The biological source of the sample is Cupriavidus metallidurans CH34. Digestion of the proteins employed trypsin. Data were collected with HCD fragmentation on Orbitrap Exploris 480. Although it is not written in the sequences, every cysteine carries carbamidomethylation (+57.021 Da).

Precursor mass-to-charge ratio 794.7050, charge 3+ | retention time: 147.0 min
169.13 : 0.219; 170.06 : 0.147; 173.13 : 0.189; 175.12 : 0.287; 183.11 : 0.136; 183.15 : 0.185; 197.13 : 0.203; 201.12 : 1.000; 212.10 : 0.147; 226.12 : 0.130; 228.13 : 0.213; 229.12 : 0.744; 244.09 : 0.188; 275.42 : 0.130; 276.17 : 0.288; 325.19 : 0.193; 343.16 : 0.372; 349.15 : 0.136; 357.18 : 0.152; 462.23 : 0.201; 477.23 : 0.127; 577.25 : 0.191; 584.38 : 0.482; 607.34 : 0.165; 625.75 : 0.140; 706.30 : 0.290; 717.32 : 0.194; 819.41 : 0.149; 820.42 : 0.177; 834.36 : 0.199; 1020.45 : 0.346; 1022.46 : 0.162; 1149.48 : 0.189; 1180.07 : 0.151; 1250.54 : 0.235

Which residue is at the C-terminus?
Arginine, written R.

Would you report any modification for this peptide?
Yes, as follows: deamidation on N15.

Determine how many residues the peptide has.
Its length is 19 residues.

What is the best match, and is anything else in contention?
VENIYDLVWTEWQEN[Deamidated]GETR 0.90

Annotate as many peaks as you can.
201.12: a2
229.12: b2
343.16: b3
1020.45: y8
706.30: y6
276.17: y2
175.12: y1
1250.54: y10
228.13: internal NI
462.23: y4
834.36: y7
577.25: y5
1149.48: y9
244.09: internal EN
357.18: internal ENI

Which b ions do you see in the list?
b2 and b3.

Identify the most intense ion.
mz=201.12; ion=a2; description=the first 2 residues (VE), charge 1+, minus CO

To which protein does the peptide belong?
Glycine--tRNA ligase alpha subunit (glyQ, Q1LR92), residues 172 to 190.

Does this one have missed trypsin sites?
Missed cleavages: none.